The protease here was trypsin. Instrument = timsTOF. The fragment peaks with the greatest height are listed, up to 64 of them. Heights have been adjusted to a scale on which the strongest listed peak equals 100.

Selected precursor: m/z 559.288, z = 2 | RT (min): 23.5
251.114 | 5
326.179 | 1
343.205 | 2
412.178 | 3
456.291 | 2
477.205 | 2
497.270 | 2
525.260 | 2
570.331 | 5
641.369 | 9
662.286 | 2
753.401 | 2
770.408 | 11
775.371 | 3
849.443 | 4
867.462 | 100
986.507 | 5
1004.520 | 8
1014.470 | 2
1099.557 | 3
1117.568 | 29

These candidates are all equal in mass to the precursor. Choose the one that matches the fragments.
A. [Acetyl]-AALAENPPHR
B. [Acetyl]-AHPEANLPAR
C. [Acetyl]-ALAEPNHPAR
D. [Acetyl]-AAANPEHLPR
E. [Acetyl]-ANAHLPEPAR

Candidate B.

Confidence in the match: 99%
Annotated peaks: 251.114 [b2], 326.179 [y3-NH3], 343.205 [y3], 412.178 [internal PEAN], 456.291 [y4], 477.205 [b4], 525.260 [internal PEANL], 570.331 [y5], 641.369 [y6], 662.286 [b6], 770.408 [y7], 775.371 [b7], 849.443 [y8-H2O], 867.462 [y8], 986.507 [y9-H2O], 1004.520 [y9], 1117.568 [precursor]